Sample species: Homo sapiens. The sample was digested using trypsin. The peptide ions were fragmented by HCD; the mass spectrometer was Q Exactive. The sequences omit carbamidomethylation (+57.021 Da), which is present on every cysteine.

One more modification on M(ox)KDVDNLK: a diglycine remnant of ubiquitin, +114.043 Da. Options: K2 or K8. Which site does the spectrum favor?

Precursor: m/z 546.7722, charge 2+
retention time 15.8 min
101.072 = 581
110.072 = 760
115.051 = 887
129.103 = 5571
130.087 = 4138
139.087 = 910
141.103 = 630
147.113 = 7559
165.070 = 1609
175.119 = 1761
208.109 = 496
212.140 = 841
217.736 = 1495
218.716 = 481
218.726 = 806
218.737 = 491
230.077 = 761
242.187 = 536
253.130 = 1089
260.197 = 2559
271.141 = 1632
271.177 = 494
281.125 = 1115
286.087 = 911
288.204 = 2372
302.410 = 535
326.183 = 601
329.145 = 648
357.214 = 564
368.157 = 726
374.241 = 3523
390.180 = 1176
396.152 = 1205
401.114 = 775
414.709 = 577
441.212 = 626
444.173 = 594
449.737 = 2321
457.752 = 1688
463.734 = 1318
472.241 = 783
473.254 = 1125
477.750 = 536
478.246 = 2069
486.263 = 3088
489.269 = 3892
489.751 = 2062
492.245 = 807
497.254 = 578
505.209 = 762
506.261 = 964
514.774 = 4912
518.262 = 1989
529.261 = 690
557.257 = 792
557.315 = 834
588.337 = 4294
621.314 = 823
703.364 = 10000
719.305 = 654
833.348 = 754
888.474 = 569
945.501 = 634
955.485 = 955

Assigned site K2: M(ox)K(gg)DVDNLK. K2, not K8, is consistent with y1 at 147.113, y5 at 588.337 and y6 at 703.364.

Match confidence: 99%
Fragment matches: 703.364 -> y6; 147.113 -> y1; 129.103 -> y1-H2O; 514.774 -> parent-CH4SO 2+; 588.337 -> y5; 130.087 -> y1-NH3; 489.269 -> y4; 374.241 -> y3; 260.197 -> y2; 390.180 -> b2; 473.254 -> y7 2+; 472.241 -> y4-NH3; 505.209 -> b3; 230.077 -> internal-DN; 833.348 -> b6; 719.305 -> b5; 329.145 -> internal-VDN; 945.501 -> y7; 441.212 -> b3-CH4SO; 326.183 -> b2-CH4SO; 444.173 -> internal-DVDN; 357.214 -> y3-NH3; 242.187 -> y2-H2O